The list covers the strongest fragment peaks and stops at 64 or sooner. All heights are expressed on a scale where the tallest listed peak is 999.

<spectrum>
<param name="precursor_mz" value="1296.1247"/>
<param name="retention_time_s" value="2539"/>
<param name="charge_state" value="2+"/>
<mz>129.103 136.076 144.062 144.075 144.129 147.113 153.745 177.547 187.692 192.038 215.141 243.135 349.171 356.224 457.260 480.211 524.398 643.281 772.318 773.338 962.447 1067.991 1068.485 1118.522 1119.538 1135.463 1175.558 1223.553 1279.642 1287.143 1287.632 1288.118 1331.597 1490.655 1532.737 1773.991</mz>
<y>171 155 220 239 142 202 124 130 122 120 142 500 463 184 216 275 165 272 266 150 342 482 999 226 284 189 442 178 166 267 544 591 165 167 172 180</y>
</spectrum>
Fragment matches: y1 +K = 147.11 | y3 +SD = 349.17 | y4 +M = 480.21 | y5 +Y = 643.28 | y6 +E = 772.32 | y9 +TFD = 1135.46 | y16²⁺ = 962.45 | y18²⁺ +PN = 1067.99 | y19²⁺ +T = 1118.52 | b2 +IE = 243.14 | b3 +L = 356.22 | b4 +T = 457.26 | y1-H2O = 129.10 | a2 = 215.14 | precursor-NH3²⁺ = 1287.63 | Imm-Y = 136.08 | y18²⁺ M+1 = 1068.49
Proposed sequence: IELTPNGAIDRYLTFDEYMSDK 90%
Molecular formula: C115H175N27O39S | Precursor error: +3.4 ppm | Matched intensity: 58% | Bonds covered: 10 of 21 | Source protein: Probable ATP-binding protein YbiT (Celly_2667, F0R9Y9) | Position in protein: 507-528 | Order taken from the database: I1-E2, P5-N6, G7-L13, T14-D16, S20-D21

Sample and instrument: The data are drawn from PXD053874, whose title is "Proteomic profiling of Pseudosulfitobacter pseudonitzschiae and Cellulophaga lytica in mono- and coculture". The study's record names Cellulophaga lytica and Pseudosulfitobacter pseudonitzschiae. Sample details: material: cells from agar colonies; medium: RMAR agar (1.2% agar). Enzyme: trypsin. The spectra come from Orbitrap Exploris 480, and fragmentation was by HCD.